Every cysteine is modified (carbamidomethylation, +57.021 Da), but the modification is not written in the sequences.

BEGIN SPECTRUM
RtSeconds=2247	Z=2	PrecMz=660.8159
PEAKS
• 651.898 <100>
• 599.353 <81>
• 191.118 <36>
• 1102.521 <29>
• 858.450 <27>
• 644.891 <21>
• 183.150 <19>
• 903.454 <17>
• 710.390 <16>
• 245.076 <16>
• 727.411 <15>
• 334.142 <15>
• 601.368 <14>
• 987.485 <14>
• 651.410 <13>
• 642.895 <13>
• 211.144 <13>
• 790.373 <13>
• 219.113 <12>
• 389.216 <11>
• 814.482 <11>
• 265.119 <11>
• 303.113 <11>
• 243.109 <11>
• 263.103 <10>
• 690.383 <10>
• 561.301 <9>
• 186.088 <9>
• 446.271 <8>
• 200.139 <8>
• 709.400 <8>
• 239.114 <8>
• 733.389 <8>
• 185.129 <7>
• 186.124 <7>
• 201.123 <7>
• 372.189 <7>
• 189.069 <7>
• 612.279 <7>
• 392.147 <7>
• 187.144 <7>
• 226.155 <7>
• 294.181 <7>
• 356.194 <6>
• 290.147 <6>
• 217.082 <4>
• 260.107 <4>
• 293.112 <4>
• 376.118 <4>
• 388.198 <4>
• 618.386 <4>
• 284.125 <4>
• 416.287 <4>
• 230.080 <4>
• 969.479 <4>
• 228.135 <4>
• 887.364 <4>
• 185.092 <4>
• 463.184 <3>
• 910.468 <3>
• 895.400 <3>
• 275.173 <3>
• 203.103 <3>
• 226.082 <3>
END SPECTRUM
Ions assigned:
191.118  a2
219.113  b2
290.147  y2
334.142  b3
372.189  y3-NH3
376.118  internal N(+0.98)EM
389.216  y3
392.147  internal FN(+0.98)E
463.184  b4
599.353  y5
709.400  y6-H2O
710.390  y6-NH3
727.411  y6
858.450  y7
969.479  y8-H2O
987.485  y8
1102.521  y9
Best hit: AFN(+0.98)EMQPIVDR
Estimated confidence: 99%
PTMs: deamidation on N3
Precursor mass error: -0.6 ppm
Share of listed intensity explained: 38%
Bond coverage: 7 of 10
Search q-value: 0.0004
Neutral mass: 1319.617 Da
Order not shown by the fragments: A1-F2, P7-I8, D10-R11

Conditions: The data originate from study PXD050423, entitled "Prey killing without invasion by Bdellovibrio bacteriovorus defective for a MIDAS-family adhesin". Urea denaturation, TCEP reduction, chloroacetamide alkylation, LysC and trypsin digestion, C18 stage-tip desalting; nanoLC (C18, 120 min gradient) on Q Exactive, DDA, HCD. Sample details: organism: Escherichia coli prey with Bdellovibrio bacteriovorus predator; strain: B. bacteriovorus HD100 Δbd0875 on E. coli S17-1; material: empty bdelloplasts enriched by Percoll gradient; genotype: predator deletion of bd0875 (MIDAS adhesin). Protein cleavage by trypsin. The measurements used Q Exactive as the mass spectrometer and HCD for fragmentation.